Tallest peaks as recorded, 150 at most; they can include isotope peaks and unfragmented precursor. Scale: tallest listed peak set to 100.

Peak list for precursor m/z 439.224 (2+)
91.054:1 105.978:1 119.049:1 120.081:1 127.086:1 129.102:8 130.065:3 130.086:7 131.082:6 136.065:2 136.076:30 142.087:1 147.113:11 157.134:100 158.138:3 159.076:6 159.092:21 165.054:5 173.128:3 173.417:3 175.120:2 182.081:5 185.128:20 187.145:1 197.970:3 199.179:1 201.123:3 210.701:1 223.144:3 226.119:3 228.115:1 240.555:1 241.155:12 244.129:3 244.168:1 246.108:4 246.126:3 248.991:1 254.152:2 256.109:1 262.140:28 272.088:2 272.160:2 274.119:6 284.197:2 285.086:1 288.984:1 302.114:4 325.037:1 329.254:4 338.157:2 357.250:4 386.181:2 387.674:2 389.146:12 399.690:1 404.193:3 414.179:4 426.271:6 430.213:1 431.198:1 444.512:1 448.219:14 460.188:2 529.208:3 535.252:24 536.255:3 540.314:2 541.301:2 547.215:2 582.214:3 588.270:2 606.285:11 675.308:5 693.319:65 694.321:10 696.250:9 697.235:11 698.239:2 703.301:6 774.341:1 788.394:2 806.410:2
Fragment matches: y1 at 147.113, y2 at 262.140, y3 at 448.219, y4 at 535.252, y5 at 606.285, y6 at 693.319, y7 at 806.410, b2 at 185.128, b3 at 272.160, y1-H2O at 129.102, y1-NH3 at 130.086, y2-H2O at 244.129, y3-NH3 at 431.198, y6-H2O at 675.308, y6-H2O²⁺ at 338.157, y7-H2O at 788.394, b3-H2O at 254.152, a2 at 157.134, a3 at 244.168, SA-CO internal at 131.082, SA internal at 159.076, LS-CO internal at 173.128, LS internal at 201.123, SAS internal at 246.108, SW-CO internal at 246.126, SW-H2O internal at 256.109, SW internal at 274.119, WD internal at 302.114, SWD internal at 389.146, immonium W at 159.092, a2 13C at 158.138, y4 13C at 536.255, y6 13C at 694.321
Proposed peptide: ALSASWDK [secure, 99%]
Elemental formula: C39H60N10O13
Calculated mass: 876.4341 Da
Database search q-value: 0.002
Protein's organism: Saccharomyces cerevisiae
Specificity: one end was not made by the enzyme
Residues the ladder does not order: none

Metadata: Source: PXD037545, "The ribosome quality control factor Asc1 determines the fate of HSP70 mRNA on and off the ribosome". The biological source of the sample is Saccharomyces cerevisiae. Conditions of this sample: strain: BY4741; material: cell lysate; genotype: Asc1-3xFLAG tagged; treatment: heat shock 42°C; time: 1 h; medium: YPD; extract: anti-FLAG immunoprecipitation. Digestion enzyme: trypsin. Which instrument? Orbitrap Fusion.